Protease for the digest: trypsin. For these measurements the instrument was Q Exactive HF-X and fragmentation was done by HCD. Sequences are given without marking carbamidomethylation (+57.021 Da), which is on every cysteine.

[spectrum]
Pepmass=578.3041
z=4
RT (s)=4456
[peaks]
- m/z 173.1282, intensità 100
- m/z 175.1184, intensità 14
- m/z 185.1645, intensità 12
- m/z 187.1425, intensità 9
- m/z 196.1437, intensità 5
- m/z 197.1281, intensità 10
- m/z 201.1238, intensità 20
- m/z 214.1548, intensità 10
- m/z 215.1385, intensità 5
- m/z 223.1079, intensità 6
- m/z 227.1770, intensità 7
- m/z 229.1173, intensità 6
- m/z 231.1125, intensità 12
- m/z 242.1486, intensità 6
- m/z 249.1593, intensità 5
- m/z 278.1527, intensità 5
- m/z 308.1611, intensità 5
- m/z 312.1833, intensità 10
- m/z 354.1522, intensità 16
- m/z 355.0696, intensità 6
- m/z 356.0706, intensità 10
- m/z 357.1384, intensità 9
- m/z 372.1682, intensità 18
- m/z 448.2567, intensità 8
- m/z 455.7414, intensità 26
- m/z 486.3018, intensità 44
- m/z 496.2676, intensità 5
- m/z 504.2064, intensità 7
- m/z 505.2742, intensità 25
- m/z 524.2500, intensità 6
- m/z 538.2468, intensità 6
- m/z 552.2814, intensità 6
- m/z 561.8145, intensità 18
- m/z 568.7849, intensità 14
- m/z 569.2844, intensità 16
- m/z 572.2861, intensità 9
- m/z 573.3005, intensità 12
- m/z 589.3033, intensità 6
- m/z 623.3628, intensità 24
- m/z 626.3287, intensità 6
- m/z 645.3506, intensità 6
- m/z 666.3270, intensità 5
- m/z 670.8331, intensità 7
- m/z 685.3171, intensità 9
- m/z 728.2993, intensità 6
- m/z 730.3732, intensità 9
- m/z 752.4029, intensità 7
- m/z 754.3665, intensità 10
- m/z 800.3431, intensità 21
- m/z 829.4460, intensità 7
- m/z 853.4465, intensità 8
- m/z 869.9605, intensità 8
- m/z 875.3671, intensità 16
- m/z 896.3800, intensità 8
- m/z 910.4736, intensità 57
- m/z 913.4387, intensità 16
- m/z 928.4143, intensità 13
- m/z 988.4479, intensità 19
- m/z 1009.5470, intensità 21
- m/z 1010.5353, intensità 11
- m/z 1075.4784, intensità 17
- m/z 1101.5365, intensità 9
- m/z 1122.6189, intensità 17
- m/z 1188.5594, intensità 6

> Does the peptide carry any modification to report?
No modifications to list.

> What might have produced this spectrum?
SLSFHPSGDFLLVGTEHPTIR, 99%

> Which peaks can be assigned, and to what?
[(173.13, "a2"), (175.12, "y1"), (187.14, "int(TI-CO)"), (197.13, "int(TI-H2O)"), (201.12, "b2"), (215.14, "int(TI)"), (227.18, "int(LL)"), (312.18, "y5(2+)"), (357.14, "int(PSGD)"), (372.17, "int(SFH)"), (455.74, "y8(2+)"), (486.30, "y4"), (496.27, "y9-H2O(2+)"), (504.21, "int(PSGDF)"), (505.27, "y9(2+)"), (538.25, "b10(2+)"), (561.81, "y10(2+)"), (572.29, "b5"), (623.36, "y5"), (752.40, "y6"), (853.45, "y7"), (869.96, "y16(2+)"), (910.47, "y8"), (928.41, "b9"), (1009.55, "y9"), (1075.48, "b10"), (1122.62, "y10"), (1188.56, "b11")]

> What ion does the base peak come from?
That's a2 at m/z 173.1282, in other words the first 2 residues (SL), charge 1+, minus CO.

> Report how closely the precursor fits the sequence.
Using the theoretical m/z of 578.3024, one obtains an error of +3.0 ppm.

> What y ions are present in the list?
y1, y4, y5, y6, y7, y8, y9, y10 and y16.

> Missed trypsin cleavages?
Zero.